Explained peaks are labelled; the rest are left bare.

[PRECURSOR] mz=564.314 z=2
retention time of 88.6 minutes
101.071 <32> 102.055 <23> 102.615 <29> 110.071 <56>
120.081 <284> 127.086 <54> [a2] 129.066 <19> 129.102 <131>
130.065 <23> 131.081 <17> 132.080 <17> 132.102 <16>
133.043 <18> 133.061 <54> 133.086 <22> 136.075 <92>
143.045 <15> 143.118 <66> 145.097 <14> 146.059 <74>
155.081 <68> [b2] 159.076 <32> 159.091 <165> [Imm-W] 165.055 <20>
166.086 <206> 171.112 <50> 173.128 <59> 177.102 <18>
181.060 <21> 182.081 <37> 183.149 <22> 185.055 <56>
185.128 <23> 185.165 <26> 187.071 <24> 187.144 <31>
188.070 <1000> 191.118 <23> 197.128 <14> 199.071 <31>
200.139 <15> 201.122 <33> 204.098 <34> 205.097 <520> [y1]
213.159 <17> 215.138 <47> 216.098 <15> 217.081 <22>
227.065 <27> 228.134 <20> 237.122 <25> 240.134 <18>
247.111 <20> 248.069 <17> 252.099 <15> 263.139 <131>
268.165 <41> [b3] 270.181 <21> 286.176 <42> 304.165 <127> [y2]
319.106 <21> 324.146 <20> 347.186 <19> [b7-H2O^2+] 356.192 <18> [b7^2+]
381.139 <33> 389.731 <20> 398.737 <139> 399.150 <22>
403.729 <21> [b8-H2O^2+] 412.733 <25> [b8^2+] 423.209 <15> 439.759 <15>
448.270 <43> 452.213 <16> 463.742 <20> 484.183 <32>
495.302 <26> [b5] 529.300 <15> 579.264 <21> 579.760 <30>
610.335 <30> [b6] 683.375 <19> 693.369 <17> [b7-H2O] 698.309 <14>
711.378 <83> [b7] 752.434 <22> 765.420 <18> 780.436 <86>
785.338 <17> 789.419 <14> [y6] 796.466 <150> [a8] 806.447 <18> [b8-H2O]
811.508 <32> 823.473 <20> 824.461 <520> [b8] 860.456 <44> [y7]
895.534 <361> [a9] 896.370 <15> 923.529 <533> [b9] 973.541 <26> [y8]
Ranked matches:
  GPLARDTLVW: 0.99
Modifications: none
Formula: C52H82N14O14
Share of listed intensity explained: 42%
Observed mass: 1126.613 Da
Residues the ladder does not order: G1-P2

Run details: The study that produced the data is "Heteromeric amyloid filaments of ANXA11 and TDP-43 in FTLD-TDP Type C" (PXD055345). Sample: Homo sapiens. Digestion: chymotrypsin. The instrument in this experiment was Q Exactive Plus; ions were fragmented by HCD.